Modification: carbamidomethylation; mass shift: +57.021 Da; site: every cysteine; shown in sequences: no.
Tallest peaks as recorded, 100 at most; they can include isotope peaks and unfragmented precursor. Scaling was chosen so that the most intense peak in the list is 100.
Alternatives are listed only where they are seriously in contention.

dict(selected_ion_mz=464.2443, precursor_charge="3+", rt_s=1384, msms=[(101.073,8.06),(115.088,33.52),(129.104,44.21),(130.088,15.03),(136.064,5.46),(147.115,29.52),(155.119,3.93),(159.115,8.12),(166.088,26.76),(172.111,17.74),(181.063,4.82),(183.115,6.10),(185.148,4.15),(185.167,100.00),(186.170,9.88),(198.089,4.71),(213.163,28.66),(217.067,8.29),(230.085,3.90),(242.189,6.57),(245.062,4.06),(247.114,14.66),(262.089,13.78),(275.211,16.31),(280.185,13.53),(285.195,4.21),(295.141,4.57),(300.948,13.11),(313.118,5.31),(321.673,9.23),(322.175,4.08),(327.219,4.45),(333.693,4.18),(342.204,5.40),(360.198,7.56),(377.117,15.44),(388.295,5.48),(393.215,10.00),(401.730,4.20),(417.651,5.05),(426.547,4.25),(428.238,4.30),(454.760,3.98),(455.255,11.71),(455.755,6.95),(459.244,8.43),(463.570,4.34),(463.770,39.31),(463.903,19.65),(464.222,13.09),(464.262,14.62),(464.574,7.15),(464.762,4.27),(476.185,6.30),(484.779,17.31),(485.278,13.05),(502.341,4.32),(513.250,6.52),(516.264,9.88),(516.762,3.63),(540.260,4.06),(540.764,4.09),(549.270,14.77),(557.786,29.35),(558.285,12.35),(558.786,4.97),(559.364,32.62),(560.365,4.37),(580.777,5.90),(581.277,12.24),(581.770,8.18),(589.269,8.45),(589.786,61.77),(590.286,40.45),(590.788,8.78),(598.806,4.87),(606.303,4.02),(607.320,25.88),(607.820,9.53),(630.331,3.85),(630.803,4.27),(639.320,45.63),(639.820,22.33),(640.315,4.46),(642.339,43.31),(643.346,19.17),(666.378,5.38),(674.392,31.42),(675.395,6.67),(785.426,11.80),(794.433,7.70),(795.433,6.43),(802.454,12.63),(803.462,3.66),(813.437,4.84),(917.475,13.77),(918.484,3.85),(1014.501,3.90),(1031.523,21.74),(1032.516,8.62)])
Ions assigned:
- 147.12: y1
- 275.21: y2
- 388.30: y3
- 502.34: y4
- 559.36: y5
- 280.19: y5 2+
- 674.39: y6
- 802.45: y7
- 401.73: y7 2+
- 917.48: y8
- 459.24: y8 2+
- 1031.52: y9
- 516.26: y9 2+
- 589.79: y10 2+
- 639.32: y11 2+
- 426.55: y11 3+
- 213.16: b2
- 360.20: b3
- 589.27: b5
- 129.10: y1-H2O
- 130.09: y1-NH3
- 785.43: y7-NH3
- 393.22: y7-NH3 2+
- 1014.50: y9-NH3
- 557.79: y10-CH4SO 2+
- 580.78: y10-H2O 2+
- 581.28: y10-NH3 2+
- 607.32: y11-CH4SO 2+
- 630.80: y11-NH3 2+
- 185.17: a2
- 242.19: internal LK
- 247.11: internal VM[+15.9949]
- 262.09: internal M[+15.9949]N
- 377.12: internal M[+15.9949]ND
- 476.19: internal VM[+15.9949]ND
- 101.07: imm(Q)
- 186.17: a2 13C
- 516.76: y9 2+ 13C
- 558.29: y10-CH4SO 2+ 13C
- 558.79: y10-CH4SO 2+ 13C2
- 560.37: y5 13C
- 590.29: y10 2+ 13C
- 590.79: y10 2+ 13C2
- 607.82: y11-CH4SO 2+ 13C
- 639.82: y11 2+ 13C
- 675.40: y6 13C
- 803.46: y7 13C
- 918.48: y8 13C
Suggested sequence: IVM[+15.9949]NDQDGNLKK
ID confidence: 99%
Chemical formula: C57H99N17O21S
Theoretical neutral mass: 1389.6922 Da
Error: +13.5 ppm
Intensity explained: 62%
Taxon: Carnobacterium maltaromaticum
Neutral mass: 1389.711 Da

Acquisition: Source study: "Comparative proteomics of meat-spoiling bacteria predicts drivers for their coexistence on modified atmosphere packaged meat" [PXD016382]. Experimental condition: material: bacterial cells; medium: meat simulation medium; time: exponential growth phase. The peptides come from proteins digested with trypsin. Note that the data were acquired on Q Exactive HF-X with HCD fragmentation.